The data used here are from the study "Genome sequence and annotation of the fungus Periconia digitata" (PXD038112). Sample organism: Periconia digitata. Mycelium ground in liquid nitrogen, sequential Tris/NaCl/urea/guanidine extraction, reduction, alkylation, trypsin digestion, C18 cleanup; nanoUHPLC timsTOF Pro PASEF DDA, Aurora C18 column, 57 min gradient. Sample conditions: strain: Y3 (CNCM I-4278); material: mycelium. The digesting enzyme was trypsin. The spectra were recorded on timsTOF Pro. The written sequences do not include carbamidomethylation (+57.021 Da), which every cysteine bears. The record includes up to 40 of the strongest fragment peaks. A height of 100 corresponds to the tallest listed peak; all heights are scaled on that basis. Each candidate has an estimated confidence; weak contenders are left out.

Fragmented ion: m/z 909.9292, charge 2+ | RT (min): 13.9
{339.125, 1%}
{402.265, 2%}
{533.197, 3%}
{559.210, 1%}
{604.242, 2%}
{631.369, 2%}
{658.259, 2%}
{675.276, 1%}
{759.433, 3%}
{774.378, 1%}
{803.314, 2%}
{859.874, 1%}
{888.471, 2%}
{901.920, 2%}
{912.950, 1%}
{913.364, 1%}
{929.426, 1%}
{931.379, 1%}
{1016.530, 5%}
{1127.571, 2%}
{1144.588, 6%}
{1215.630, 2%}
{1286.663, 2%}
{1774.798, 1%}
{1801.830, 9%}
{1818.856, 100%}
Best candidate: TGNEMAAQQEQTQLAAK
How sure: secure
Chemical formula: C73H123N23O29S
Error: -7.7 ppm
Share of listed intensity explained: 88%
Bonds covered: 8 of 16
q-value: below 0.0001
Source protein: C3H1-type domain-containing protein (PDIGIT_LOCUS11919, A0A9W4UMN8)
Location: 165-181
Precursor neutral mass: 1817.844 Da
Residues whose order the peaks leave open: T1-M5, T12-Q13, L14-K17
Peak annotations: 402.265: y4, 533.197: b5, 604.242: b6, 631.369: y6, 658.259: b7-NH3, 675.276: b7, 759.433: y7, 803.314: b8, 888.471: y8, 913.364: b9-H2O, 931.379: b9, 1016.530: y9, 1127.571: y10-NH3, 1144.588: y10, 1215.630: y11, 1286.663: y12, 1818.856: precursor